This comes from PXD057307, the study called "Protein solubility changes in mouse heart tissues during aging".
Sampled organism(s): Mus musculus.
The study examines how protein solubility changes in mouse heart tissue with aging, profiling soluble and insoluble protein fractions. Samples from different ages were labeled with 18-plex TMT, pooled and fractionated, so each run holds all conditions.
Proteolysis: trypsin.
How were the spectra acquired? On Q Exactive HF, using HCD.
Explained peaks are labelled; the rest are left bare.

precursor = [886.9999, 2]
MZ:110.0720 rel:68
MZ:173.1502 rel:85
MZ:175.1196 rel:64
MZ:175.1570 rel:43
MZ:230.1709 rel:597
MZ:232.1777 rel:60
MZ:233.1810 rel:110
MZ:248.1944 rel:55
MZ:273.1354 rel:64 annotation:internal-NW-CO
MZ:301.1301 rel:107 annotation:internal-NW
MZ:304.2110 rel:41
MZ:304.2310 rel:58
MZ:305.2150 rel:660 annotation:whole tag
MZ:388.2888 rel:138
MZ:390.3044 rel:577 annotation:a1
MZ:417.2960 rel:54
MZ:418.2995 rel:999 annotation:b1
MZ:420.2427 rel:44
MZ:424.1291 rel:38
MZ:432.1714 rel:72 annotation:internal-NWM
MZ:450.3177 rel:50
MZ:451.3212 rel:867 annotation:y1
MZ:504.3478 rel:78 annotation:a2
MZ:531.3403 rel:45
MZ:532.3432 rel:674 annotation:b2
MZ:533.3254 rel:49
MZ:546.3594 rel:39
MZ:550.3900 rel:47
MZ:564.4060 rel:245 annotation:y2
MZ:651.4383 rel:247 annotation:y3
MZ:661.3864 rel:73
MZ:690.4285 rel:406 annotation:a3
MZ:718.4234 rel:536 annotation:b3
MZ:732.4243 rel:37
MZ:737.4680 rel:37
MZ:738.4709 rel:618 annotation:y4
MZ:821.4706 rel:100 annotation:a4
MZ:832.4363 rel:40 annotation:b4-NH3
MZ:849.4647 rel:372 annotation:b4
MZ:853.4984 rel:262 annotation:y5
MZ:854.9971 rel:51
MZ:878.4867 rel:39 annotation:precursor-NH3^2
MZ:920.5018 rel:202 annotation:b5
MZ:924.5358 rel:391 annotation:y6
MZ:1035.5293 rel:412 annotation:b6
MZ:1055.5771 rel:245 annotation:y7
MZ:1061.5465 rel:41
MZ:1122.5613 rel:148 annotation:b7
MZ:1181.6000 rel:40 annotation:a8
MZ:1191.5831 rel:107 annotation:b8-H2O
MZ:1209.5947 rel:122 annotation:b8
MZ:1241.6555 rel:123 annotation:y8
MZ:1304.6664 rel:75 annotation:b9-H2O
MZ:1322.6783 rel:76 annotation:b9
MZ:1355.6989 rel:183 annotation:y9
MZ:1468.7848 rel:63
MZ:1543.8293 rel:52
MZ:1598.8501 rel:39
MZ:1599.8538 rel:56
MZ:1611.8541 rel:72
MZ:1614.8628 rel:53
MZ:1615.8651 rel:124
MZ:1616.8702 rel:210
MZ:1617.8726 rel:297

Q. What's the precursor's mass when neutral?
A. A neutral mass of 1771.985 Da follows from (m/z − 1.00728) × 2.

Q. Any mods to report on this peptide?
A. Yes. Present: a TMTpro tag on the N-terminus and a TMTpro tag on K10.

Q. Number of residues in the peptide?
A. Its length is 10 residues.

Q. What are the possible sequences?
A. {"[TMTpro]-INWMADSSLK[TMTpro]": 0.99}

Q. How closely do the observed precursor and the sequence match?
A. From the calculated m/z, 886.9967, an error of +3.6 ppm follows.

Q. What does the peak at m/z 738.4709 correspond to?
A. m/z 738.4709 is due to y4, that is, the last 4 residues (SSLK), charge 1+.

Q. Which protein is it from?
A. Malonyl-CoA decarboxylase, mitochondrial (Mlycd, Q99J39), residues 432 to 441.

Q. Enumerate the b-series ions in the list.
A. b1, b2, b3, b4, b5, b6, b7, b8 and b9.